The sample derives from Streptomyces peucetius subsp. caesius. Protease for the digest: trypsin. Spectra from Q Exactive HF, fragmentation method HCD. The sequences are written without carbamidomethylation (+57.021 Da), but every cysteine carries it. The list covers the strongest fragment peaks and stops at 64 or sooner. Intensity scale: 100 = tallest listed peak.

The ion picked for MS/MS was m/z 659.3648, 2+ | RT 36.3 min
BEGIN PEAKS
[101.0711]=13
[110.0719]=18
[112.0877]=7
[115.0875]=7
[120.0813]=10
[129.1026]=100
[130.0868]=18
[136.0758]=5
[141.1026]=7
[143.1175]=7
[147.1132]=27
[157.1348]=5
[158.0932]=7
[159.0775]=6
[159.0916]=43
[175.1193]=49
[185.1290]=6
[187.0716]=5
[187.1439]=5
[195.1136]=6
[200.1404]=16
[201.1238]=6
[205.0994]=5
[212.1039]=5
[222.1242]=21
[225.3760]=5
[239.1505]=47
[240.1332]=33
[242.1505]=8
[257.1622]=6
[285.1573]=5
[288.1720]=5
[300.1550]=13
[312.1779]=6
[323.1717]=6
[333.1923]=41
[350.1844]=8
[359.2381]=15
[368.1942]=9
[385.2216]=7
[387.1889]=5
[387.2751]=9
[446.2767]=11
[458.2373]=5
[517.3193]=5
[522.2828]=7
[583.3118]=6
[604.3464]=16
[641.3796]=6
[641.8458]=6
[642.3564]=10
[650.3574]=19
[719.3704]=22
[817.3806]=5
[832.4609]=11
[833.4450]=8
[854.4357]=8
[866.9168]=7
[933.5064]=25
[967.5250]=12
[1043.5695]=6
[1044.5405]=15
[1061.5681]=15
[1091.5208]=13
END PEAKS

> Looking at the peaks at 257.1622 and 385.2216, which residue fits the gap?
The gap amounts to 128.0594; the matching residue is glutamine (Q) at residue mass 128.0586.

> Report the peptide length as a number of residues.
Length: 11 residues.

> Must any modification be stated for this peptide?
No, there is none to report.

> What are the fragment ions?
a1 (101.07); y1-H2O (129.10); y1-NH3 (130.09); y1 (147.11); int AL-CO (157.13); int SA (159.08); imm. W (159.09); int AL (185.13); b2-H2O (239.15); b2-NH3 (240.13); b2 (257.16); y2 (333.19); b3-NH3 (368.19); b3 (385.22); int LDSA (387.19); y3 (446.28); y4 (517.32); y9-H2O²⁺ (522.28); y5 (604.35); p-H2O²⁺ (650.36); y6 (719.37); y7 (832.46); b8-H2O (854.44); y8 (933.51); b9-H2O (967.53); y9-H2O (1043.57); y9-NH3 (1044.54); y9 (1061.57)

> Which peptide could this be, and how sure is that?
QKQTLDSALWK
Estimated probability: 99%

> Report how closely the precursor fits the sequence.
Theory gives m/z 659.3617; the error is then +4.7 ppm.

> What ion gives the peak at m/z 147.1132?
That peak, m/z 147.1132, is y1: the last residue (K), charge 1+.

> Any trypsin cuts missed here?
Missed sites: 1, after K2.

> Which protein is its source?
Iron-siderophore ABC transporter substrate-binding protein (OGH68_16215, A0ABY6I7G3), residues 274 to 284.